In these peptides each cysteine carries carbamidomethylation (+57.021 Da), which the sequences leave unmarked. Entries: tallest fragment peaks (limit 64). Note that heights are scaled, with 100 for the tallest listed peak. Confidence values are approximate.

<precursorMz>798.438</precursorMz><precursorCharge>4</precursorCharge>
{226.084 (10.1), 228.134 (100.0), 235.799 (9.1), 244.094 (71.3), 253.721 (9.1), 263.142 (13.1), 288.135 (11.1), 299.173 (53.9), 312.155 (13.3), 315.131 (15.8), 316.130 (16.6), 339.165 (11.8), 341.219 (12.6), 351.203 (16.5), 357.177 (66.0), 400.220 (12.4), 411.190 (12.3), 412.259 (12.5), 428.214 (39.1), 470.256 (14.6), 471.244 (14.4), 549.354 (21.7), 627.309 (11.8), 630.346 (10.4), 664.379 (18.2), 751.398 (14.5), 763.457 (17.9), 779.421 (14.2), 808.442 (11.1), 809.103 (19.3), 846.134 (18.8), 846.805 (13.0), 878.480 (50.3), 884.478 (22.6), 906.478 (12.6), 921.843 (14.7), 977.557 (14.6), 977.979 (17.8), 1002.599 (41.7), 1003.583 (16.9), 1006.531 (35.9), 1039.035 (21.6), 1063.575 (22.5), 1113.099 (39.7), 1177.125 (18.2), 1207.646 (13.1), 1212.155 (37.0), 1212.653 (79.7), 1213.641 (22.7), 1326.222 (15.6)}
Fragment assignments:
b3 299.17
int(ANE) 315.13
int(LNI) 341.22
int(NEL) 357.18
a4 400.22
b4-NH3 411.19
int(LNIA) 412.26
b4 428.21
y4 549.35
y5 664.38
b7-NH3 751.40
y6 763.46
y21+++ 808.44
y22+++ 846.13
y7 878.48
y15++ 906.48
y24+++ 921.84
y8 977.56
y17++ 1006.53
y10 1207.65
y21++ 1212.16
y21++ 13C 1212.65
Candidates:
* LANELNIAQVLAELKEYATEVDVDFVRK, 0.90
Calculated monoisotopic mass: 3189.6921 Da
Explained intensity: 49%
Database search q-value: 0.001
Source protein: AP complex subunit beta (NEMVEDRAFT_v1g190491, A7SJK8)
Position in protein: 346-373
Species: Nematostella vectensis
Neutral mass: 3189.723 Da

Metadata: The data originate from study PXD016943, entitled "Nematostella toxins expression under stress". Organism of origin: Nematostella vectensis. The sample: material: whole polyps (3 females pooled); strain: North Carolina population; treatment: control (20 °C, normal conditions). Protease for the digest: trypsin. Mass spectrometer Q Exactive, fragmentation HCD.